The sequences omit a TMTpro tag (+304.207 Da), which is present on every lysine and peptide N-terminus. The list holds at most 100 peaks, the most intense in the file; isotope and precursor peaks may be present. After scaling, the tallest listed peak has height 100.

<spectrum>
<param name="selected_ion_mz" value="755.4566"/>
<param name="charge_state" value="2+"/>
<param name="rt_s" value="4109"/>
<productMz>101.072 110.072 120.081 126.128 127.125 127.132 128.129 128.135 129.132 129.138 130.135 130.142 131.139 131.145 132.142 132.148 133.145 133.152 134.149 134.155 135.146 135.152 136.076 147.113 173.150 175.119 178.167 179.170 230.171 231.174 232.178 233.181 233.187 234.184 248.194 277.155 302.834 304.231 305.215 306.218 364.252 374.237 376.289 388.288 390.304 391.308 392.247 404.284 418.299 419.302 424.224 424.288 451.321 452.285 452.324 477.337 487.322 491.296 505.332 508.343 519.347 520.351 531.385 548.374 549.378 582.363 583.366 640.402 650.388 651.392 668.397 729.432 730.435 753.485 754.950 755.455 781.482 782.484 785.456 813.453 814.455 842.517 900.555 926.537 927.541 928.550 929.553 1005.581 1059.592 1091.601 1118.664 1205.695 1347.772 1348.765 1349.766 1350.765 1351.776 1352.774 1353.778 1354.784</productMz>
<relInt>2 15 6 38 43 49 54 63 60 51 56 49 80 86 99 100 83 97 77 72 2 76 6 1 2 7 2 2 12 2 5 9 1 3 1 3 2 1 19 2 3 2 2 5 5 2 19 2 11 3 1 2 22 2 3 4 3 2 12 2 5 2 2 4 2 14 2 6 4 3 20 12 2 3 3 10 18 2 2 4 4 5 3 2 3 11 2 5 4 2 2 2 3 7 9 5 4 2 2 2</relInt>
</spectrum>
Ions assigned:
451.321: y1
582.363: y2
729.432: y3
842.517: y4
1005.581: y5
1118.664: y6
392.247: b1
505.332: b2
668.397: b3
781.482: b4
928.550: b5
1059.592: b6
487.322: b2-H2O
650.388: b3-H2O
364.252: a1
477.337: a2
640.402: a3
753.485: a4
900.555: a5
755.455: prec^2
277.155: internal-IY
424.224: internal-YLF
120.081: imm F
136.076: imm Y
305.215: intact tag
126.128: reporter
127.125: reporter
127.132: reporter
128.129: reporter
128.135: reporter
129.132: reporter
129.138: reporter
130.135: reporter
130.142: reporter
131.139: reporter
131.145: reporter
132.142: reporter
132.148: reporter
133.145: reporter
133.152: reporter
134.149: reporter
134.155: reporter
135.146: reporter
135.152: reporter
306.218: intact tag+i
452.324: y1+i
583.366: y2+i
651.392: b3-H2O+i
730.435: y3+i
782.484: b4+i
929.553: b5+i
Proposed peptide: SIYLFMK
Chance of being right: 0.99
Calculated mass: 1508.8922 Da | Bond coverage: 6 of 6 | Residues whose order the peaks leave open: none

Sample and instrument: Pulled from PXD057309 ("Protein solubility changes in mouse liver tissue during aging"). The sample was obtained from Mus musculus. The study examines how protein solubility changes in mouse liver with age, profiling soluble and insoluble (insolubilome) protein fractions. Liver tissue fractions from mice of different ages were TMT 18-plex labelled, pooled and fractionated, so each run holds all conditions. Experimental condition: run type: fraction series; material: liver; fraction: 22. The proteins underwent trypsin digestion. The instrument in this experiment was Orbitrap Exploris 480; ions were fragmented by HCD.